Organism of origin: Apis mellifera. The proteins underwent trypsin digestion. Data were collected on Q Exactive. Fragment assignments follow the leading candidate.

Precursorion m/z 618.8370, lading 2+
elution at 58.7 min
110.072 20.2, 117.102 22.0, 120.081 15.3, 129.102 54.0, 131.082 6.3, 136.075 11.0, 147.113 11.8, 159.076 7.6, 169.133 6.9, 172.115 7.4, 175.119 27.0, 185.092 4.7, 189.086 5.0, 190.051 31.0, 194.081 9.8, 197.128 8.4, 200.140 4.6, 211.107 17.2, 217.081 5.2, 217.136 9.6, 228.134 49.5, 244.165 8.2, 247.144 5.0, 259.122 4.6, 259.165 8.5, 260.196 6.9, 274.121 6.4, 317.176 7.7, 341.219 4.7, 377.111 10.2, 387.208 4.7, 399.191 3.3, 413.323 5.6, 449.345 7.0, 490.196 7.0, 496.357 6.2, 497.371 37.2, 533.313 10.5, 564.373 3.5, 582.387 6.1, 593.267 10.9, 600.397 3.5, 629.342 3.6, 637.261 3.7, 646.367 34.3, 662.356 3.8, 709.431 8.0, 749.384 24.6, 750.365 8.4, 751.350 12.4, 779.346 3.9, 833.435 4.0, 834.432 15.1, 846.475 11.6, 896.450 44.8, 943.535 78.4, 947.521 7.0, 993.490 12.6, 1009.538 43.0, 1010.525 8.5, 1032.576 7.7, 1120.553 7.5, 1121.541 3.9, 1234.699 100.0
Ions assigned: 147.11 y1 +K; 260.20 y2 +I; 533.31 y4 +C(cam)L; 662.36 y5 +E; 749.38 y6 +S; 896.45 y7 +F; 1009.54 y8 +L; 228.13 b2 +VQ; 341.22 b3 +L; 129.10 y1-18; 1120.55 y9-17; 211.11 b2-17; 200.14 a2; 377.11 internal-SEC(cam); 387.21 internal-C(cam)LI; 490.20 internal-SEC(cam)L; 120.08 F immonium
Proposed peptide: VQLFSEC(cam)LIK
Match probability: 0.99
Intensity explained: 34% | Bond coverage: 7 of 9